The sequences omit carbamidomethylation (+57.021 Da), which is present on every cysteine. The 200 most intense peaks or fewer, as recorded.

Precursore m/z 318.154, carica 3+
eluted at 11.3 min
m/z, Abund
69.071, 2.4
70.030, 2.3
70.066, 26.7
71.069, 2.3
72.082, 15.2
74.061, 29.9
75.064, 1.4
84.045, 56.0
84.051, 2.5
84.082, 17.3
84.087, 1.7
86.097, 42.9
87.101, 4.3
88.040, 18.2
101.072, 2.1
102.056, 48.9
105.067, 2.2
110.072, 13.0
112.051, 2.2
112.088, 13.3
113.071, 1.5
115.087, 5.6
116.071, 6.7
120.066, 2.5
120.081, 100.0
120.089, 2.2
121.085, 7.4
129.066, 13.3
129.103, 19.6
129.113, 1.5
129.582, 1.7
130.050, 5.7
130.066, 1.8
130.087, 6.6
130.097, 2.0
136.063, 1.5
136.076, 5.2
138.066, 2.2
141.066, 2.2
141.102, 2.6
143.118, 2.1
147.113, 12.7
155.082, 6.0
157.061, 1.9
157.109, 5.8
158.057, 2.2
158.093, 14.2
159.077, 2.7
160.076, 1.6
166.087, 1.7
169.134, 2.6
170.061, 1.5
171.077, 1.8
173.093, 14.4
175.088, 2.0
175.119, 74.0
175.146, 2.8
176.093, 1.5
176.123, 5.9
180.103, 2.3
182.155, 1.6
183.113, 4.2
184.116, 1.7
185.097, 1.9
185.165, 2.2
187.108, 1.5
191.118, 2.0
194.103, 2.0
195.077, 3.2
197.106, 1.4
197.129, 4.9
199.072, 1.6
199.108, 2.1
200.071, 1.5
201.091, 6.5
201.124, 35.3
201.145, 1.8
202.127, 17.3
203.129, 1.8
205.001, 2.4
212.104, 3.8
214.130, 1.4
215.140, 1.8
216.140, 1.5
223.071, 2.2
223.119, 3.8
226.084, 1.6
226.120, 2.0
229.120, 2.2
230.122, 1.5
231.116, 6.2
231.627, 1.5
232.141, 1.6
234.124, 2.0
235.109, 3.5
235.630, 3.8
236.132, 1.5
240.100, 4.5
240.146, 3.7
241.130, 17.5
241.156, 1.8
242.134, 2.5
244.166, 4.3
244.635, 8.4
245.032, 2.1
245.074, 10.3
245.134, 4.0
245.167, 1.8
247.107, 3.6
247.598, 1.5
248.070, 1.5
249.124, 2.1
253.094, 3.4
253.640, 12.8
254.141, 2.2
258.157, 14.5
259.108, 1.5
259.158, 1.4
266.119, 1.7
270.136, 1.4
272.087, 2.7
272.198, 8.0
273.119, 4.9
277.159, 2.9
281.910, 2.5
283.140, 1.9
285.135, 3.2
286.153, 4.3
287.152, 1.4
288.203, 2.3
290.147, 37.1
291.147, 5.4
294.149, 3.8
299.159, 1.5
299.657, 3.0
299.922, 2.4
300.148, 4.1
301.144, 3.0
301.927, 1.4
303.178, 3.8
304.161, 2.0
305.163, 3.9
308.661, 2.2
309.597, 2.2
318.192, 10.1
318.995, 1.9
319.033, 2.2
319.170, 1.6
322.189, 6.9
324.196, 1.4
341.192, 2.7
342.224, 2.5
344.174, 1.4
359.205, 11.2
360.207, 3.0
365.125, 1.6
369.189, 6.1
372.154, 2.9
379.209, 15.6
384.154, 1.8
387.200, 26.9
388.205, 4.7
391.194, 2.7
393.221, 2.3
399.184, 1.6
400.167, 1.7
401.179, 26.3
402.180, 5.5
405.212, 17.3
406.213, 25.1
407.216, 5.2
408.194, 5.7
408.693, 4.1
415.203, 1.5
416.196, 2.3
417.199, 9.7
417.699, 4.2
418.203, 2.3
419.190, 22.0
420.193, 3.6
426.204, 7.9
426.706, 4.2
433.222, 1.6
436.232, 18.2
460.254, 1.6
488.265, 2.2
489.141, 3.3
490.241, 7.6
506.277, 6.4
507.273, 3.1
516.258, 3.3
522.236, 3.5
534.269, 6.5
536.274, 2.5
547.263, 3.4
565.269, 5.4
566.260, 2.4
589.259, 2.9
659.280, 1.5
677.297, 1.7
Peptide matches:
  TREFEDR (prob. 99%)
Modifications: none | Theoretical neutral mass: 951.4410 Da | Matched intensity: 47% | Backbone bonds with an ion: 6 of 6 | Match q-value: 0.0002 | Protein: Core-binding factor subunit beta (CBFB, Q13951) | Protein positions: 150-156 | Species: Homo sapiens | Measured neutral mass: 951.440 Da
Assigned peaks:
74.061 a1
75.064 a1 M+1
84.045 immonium E-H2O
88.040 immonium D
102.056 immonium E
112.088 immonium R-NH3
120.081 immonium F
121.085 immonium F M+1
129.113 immonium R
129.582 b2^2+
157.109 y1-H2O
158.093 y1-NH3
175.119 y1
176.123 y1 M+1
185.097 b3-H2O^2+
194.103 b3^2+
201.091 y3-H2O^2+
240.146 b2-H2O
241.130 b2-NH3
242.134 b2-NH3 M+1
258.157 b2
259.158 b2 M+1
273.119 y2-NH3
290.147 y2
291.147 y2 M+1
359.205 a3
360.207 a3 M+1
369.189 b3-H2O
387.200 b3
388.205 b3 M+1
401.179 y3-H2O
402.180 y3-H2O M+1
417.199 y6-H2O^2+
417.699 y6-H2O^2+ M+1
418.203 y6-H2O^2+ M+2
419.190 y3
420.193 y3 M+1
426.204 y6^2+
426.706 y6^2+ M+1
433.222 internal-REF
506.277 a4
516.258 b4-H2O
534.269 b4
566.260 y4
677.297 y5-H2O

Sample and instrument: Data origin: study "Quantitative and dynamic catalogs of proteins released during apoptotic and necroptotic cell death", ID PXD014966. Sample source (organism): Homo sapiens. Urea denaturation and sonication, DTT reduction, iodoacetamide alkylation, LysC/trypsin overnight digestion, C18 StageTip cleanup; label-free LC-MS/MS on Orbitrap instruments. Experimental condition: time: 1 h; method: label-free. Proteolysis: trypsin. Fragmented using HCD.